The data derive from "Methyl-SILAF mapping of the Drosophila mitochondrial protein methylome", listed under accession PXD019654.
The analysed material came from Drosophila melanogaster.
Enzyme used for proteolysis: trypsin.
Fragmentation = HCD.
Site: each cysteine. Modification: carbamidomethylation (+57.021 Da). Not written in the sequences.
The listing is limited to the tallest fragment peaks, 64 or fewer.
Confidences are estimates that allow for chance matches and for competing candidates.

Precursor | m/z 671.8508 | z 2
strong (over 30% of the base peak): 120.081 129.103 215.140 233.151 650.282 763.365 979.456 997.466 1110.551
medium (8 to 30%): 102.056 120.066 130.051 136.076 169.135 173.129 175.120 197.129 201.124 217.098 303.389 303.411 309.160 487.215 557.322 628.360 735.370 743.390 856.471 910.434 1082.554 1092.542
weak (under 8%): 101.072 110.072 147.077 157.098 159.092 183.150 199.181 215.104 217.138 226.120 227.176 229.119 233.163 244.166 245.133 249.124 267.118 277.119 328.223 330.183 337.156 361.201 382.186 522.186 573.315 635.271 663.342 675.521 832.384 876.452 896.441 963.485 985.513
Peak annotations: {"y(1)": 120.07, "y(2)": 233.15, "b(5)": 487.22, "b(6)": 650.28, "b(7)": 763.37, "b(7)^2": 382.19, "b(8)": 910.43, "b(9)": 997.47, "b(10)": 1110.55, "y(1)-18": 102.06, "y(2)-18": 215.14, "y(3)-18": 328.22, "y(9)-18": 1082.55, "b(3)-17": 226.12, "b(9)-18": 979.46, "b(10)-18": 1092.54, "a(7)": 735.37, "precursor-17^2": 663.34, "int(SL-28)": 173.13, "int(LL-28)": 199.18, "int(SL)": 201.12, "int(LL)": 227.18, "imm F": 120.08, "imm Y": 136.08}
ID: KGGEDYIFSLLT
Estimated confidence: secure
Modifications: none | Chemical formula: C62H95N13O20 | Error: +4.0 ppm | Share of listed intensity explained: 65% | Protein match: Cytochrome c1, heme protein, mitochondrial (Cyt-c1, Q9VRL0) | Organism: Drosophila melanogaster | Observed mass: 1341.687 Da